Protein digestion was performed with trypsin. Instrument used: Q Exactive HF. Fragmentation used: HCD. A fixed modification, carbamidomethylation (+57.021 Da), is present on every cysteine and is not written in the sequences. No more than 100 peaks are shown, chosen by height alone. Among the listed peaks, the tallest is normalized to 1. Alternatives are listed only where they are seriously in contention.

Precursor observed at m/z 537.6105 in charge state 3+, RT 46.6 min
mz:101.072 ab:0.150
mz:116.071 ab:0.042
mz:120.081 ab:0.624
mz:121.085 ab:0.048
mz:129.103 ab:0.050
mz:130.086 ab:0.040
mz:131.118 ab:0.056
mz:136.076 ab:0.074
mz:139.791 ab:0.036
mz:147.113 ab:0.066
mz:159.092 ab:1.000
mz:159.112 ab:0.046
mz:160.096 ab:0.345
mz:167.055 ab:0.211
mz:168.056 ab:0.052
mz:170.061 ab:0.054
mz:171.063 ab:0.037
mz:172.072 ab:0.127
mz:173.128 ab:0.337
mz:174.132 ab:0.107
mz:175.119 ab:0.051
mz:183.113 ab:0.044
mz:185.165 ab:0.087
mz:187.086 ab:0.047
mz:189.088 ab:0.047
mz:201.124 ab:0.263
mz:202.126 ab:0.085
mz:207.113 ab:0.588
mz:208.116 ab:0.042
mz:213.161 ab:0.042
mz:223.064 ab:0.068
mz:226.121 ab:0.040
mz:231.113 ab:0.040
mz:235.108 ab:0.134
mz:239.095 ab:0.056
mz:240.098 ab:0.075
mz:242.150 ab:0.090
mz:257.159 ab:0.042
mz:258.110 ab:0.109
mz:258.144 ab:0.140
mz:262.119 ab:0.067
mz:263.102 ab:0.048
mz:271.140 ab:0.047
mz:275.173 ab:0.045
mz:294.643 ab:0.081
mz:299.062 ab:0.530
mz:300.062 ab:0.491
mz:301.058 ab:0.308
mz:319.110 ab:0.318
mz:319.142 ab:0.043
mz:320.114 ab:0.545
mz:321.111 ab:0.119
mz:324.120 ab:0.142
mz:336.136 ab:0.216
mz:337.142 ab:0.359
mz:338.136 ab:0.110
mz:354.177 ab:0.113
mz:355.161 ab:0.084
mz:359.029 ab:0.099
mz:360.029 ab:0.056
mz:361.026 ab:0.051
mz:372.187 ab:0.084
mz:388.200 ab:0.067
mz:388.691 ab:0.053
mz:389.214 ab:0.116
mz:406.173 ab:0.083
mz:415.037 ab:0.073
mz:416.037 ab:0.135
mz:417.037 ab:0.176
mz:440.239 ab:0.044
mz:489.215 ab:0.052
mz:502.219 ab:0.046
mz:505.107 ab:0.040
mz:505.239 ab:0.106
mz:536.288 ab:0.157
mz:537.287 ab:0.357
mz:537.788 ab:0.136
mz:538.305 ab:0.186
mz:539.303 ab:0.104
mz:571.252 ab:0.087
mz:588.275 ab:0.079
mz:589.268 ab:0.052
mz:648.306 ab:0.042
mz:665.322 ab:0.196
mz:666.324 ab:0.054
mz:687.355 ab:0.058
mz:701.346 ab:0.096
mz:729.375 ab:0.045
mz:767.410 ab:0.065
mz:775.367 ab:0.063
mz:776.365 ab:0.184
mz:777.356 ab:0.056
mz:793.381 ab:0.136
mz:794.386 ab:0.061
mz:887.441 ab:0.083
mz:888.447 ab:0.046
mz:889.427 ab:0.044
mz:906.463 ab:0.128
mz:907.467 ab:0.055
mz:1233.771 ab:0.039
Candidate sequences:
#1 SFGNVTVLQEFNQK (99%)
Modified residues: none
Monoisotopic mass: 1609.8100 Da
Mass error: -0.2 ppm
Backbone bonds with an ion: 9 of 13
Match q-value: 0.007
Precursor neutral mass: 1609.810 Da
Stretches of unproven order: S1-F2, G3-N4, T6-V7, E10-F11
Assigned peaks: 101.07: imm. Q, 120.08: imm. F, 121.09: imm. F isotope, 129.10: y1-H2O, 130.09: y1-NH3, 147.11: y1, 207.11: a2, 208.12: a2 isotope, 235.11: b2, 257.16: y2-H2O, 258.14: y2-NH3, 271.14: GNV internal, 275.17: y2, 319.14: FGN internal, 372.19: y3-NH3, 389.21: y3, 406.17: b4, 505.24: b5, 588.28: b6-H2O, 589.27: b6-NH3, 648.31: y5-NH3, 665.32: y5, 666.32: y5 isotope, 687.36: b7-H2O, 775.37: y6-H2O, 776.37: y6-NH3, 793.38: y6, 794.39: y6 isotope, 906.46: y7, 907.47: y7 isotope